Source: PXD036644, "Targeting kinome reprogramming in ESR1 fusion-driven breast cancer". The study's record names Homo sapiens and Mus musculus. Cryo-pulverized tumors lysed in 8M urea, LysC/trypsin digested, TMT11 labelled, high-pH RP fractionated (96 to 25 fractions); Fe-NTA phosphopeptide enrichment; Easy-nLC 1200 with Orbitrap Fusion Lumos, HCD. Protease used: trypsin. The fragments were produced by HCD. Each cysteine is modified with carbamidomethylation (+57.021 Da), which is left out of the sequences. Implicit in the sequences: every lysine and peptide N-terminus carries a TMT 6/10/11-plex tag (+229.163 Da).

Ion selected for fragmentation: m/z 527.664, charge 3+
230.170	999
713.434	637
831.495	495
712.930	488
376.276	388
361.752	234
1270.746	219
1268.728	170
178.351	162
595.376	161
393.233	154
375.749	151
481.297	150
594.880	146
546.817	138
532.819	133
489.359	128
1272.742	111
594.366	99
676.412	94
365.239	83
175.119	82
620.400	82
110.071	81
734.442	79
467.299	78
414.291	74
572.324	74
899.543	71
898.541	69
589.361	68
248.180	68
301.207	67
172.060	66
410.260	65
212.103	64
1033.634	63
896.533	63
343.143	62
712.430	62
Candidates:
1. YKPNMIK (prob. 0.99)
Calculated mass: 1579.9729 Da | Explained intensity: 48% | Cleavages seen: 6 of 6 | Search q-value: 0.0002 | Protein: Phosphoribosyltransferase domain-containing protein 1 (PRTFDC1, Q9NRG1) | Organism: Homo sapiens
Peak annotations: [(376.276, "y1"), (489.359, "y2"), (620.400, "y3"), (734.442, "y4"), (831.495, "y5"), (594.880, "y6++"), (393.233, "b1"), (375.749, "b2++"), (481.297, "b4++"), (546.817, "b5++"), (365.239, "a1"), (343.143, "internal PNM"), (230.170, "tag ion"), (595.376, "y6++ isotope")]